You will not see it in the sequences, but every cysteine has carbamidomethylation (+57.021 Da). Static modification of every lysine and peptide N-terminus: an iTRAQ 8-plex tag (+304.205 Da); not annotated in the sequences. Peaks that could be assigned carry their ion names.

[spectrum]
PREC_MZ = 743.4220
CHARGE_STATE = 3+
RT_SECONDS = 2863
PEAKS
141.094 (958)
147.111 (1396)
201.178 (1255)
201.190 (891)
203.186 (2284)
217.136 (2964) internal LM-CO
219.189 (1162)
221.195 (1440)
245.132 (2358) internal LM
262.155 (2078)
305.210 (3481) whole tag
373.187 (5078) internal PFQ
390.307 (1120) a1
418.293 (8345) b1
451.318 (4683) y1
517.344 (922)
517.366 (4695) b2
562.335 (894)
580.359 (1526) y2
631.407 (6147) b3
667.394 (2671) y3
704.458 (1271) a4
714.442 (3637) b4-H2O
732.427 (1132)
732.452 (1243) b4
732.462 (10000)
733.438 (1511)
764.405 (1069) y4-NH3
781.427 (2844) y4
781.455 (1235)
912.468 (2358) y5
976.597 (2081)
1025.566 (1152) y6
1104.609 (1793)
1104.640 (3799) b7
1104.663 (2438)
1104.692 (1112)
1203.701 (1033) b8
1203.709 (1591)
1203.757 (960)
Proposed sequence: IVNTPFQVLMNSEK
Match confidence: high
Could also be: none
Chemical formula: C86[13C]14H166N24[15N]2O28S
Error: -2.4 ppm
Intensity explained: 62%
Organism: Mus musculus

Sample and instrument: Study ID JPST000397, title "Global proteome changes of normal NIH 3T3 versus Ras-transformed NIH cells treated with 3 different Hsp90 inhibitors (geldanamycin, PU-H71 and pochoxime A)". The sample was obtained from Mus musculus. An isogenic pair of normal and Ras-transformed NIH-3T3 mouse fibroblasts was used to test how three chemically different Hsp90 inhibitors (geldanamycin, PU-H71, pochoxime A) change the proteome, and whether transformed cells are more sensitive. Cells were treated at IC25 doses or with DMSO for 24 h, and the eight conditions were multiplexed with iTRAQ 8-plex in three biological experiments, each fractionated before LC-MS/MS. Conditions of this sample: material: cultured fibroblast cells; time: 24 h treatment; medium: DMEM with 10% fetal bovine serum; mixed in run: normal NIH-3T3 and Ras-transformed NIH-3T3 cells treated with vehicle (DMSO), geldanamycin, PU-H71 or pochoxime A. Enzyme used for proteolysis: trypsin. Note that the instrument was TripleTOF 5600.